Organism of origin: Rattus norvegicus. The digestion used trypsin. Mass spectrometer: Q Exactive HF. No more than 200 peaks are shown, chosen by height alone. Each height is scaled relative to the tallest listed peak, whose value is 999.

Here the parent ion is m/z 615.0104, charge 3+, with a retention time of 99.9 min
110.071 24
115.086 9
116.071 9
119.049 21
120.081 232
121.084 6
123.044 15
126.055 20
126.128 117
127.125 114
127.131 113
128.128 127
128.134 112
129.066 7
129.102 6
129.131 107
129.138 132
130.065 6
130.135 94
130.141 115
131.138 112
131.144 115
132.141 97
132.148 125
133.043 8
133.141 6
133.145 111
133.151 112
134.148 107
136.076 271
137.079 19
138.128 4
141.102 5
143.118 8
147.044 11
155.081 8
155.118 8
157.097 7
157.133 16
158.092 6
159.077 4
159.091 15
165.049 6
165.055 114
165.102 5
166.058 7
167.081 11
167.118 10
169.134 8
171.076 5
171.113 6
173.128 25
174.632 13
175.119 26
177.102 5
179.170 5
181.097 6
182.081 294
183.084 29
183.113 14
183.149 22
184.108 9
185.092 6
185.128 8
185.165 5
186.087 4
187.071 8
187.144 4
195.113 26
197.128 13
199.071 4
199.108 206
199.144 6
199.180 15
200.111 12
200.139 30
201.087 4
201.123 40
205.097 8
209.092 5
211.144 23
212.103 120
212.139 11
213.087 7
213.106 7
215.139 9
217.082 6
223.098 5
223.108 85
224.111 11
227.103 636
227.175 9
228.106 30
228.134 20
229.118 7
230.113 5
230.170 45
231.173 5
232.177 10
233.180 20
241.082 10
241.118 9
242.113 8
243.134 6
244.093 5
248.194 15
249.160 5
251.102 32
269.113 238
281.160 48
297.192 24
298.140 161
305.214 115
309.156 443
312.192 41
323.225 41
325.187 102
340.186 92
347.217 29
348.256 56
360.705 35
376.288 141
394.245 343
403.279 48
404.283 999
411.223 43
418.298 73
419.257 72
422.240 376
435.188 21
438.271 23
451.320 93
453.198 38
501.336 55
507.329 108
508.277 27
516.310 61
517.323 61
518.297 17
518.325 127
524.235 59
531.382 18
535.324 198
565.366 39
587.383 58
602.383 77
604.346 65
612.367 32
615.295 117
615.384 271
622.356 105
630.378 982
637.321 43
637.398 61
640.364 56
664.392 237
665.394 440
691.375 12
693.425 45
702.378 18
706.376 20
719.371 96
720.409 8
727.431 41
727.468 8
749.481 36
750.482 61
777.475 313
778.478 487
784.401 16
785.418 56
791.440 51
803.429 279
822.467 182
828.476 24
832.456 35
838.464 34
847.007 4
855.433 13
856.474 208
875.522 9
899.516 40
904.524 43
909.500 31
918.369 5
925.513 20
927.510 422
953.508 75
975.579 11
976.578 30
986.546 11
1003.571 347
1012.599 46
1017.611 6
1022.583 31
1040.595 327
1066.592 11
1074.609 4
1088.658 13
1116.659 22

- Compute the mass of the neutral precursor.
  1842.009 Da, where the mass equals 3 times (m/z − 1.00728).

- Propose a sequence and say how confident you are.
  [+304.2071]-VPEPEAIPPNILSY (99%)

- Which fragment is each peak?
  y1 +Y: 182.081
y2 +S: 269.113
y6: 706.376
y7 +P: 803.429
b1 +[+304.2071]-V: 404.283
b2 +P: 501.336
b3 +E: 630.378
b4 +P: 727.431
b5 +E: 856.474
b6 +A: 927.510
b7 +I: 1040.595
y2-H2O: 251.102
y7-H2O: 785.418
b3-H2O: 612.367
b5-H2O: 838.464
b6-H2O: 909.500
b7-H2O: 1022.583
a1: 376.288
a3: 602.383
a5: 828.476
a6: 899.516
a7: 1012.599
PEA internal: 298.140
PPN internal: 309.156
PNI internal: 325.187
PEAI internal: 411.223
IPPN internal: 422.240
PNIL internal: 438.271
PEPE internal: 453.198
PEAIP internal: 508.277
PEPEA internal: 524.235
PPNIL internal: 535.324
PPNILS internal: 622.356
PEPEAI internal: 637.321
imm Y: 136.076
whole tag: 305.214
reporter: 126.128
reporter: 127.125
reporter: 127.131
reporter: 128.128
reporter: 128.134
reporter: 129.131
reporter: 129.138
reporter: 130.135
reporter: 130.141
reporter: 131.138
reporter: 131.144
reporter: 132.141
reporter: 132.148
reporter: 133.141
reporter: 133.145
reporter: 133.151
reporter: 134.148
imm Y+i: 137.079
y1+i: 183.084

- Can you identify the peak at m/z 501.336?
  The annotation at m/z 501.336 is b2, which stands for the first 2 residues (VP), charge 1+.

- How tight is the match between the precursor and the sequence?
  The deviation from the calculated m/z of 615.0106 is -0.3 ppm.

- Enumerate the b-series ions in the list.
  b1, b2, b3, b4, b5, b6 and b7.

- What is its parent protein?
  Plasma membrane calcium-transporting ATPase 1 (Atp2b1, P11505), residues 500 to 513.